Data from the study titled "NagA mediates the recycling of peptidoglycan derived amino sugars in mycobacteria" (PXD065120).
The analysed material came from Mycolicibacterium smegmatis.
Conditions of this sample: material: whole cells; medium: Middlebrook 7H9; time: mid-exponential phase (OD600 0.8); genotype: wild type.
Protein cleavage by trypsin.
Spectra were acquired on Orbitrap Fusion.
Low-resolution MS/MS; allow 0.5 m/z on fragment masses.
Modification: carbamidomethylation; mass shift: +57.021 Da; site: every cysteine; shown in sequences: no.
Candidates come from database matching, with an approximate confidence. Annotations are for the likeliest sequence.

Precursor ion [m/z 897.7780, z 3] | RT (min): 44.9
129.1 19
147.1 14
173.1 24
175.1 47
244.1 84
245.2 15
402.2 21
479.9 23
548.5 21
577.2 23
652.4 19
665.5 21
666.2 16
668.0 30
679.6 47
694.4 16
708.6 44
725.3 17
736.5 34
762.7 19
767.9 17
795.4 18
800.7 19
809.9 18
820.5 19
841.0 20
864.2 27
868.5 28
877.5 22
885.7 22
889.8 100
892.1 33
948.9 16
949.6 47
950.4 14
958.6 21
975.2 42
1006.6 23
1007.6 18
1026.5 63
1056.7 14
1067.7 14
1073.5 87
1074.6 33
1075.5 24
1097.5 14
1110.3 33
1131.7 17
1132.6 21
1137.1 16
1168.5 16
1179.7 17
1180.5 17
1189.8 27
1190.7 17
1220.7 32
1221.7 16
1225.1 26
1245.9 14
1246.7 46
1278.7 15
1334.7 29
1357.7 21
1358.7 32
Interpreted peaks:
  147.1 y1 +K
  244.1 y2 +P
  402.2 y4 +SA
  795.4 y9
  949.6 y11 +PG
  1006.6 y12 +G
  1334.7 y16
  668.0 y16^2+
  736.5 y17^2+ +H
  809.9 y18^2+ +F
  1097.5 y23^2+
  958.6 b8
  479.9 b8^2+
  1073.5 b9 +D
  1220.7 b10 +F
  1357.7 b11 +H
  679.6 b11^2+
  948.9 b18^2+
  665.5 b19^3+ +P
  1110.3 b22^2+ +GPA
  129.1 y1-H2O
  892.1 precursor-H2O^3+
  950.4 y11 M+1
  1007.6 y12 M+1
  1221.7 b10 M+1
Possible sequences: {"VIREETMVDFHGPSSGPGPGPAASAPK": 0.99}
Theoretical neutral mass: 2690.3122 Da
Explained intensity: 42%
Backbone bonds with an ion: 13 of 26
From protein: Protein kinase (MSMEI_6424, I7FNL3)
Measured neutral mass: 2690.312 Da